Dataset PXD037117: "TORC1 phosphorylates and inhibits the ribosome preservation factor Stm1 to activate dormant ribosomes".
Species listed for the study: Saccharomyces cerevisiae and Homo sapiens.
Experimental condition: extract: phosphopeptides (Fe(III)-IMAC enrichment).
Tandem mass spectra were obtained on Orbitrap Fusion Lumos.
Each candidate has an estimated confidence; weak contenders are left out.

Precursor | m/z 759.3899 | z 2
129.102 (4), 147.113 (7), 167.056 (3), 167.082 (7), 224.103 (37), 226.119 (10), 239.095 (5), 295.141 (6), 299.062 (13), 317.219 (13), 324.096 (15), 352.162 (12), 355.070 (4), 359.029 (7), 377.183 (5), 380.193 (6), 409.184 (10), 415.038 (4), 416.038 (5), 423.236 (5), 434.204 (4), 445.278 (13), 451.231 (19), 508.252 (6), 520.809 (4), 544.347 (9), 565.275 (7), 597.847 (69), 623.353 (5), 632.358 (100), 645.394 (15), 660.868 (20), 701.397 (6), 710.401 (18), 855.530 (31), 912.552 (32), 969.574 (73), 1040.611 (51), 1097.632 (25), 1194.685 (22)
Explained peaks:
y1 +K 147.113
y3 +GL 317.219
y4 +Q 445.278
y5 +V 544.347
y6 +T 645.394
y8 +PL 855.530
y9 +G 912.552
y10 +G 969.574
y11 +A 1040.611
y11²⁺ 520.809
y12 +G 1097.632
y13 +P 1194.685
y13²⁺ 597.847
b3 +VGS[Phospho] 324.096
y14-H3PO4²⁺ 632.358
y15-H3PO4²⁺ 660.868
b3-H3PO4 226.119
b5-H3PO4 380.193
b6-H3PO4 451.231
b7-H3PO4 508.252
b8-H3PO4 565.275
a2 129.102
prec-H3PO4²⁺ 710.401
Candidates: {"VGS[Phospho]PGAGGPLTVQGLK": "almost certain"}
Precursor error: +0.1 ppm
Share of listed intensity explained: 80%
Bonds covered: 11 of 15
Neutral mass: 1516.765 Da
Stretches of unproven order: V1-S3, P9-L10, G14-L15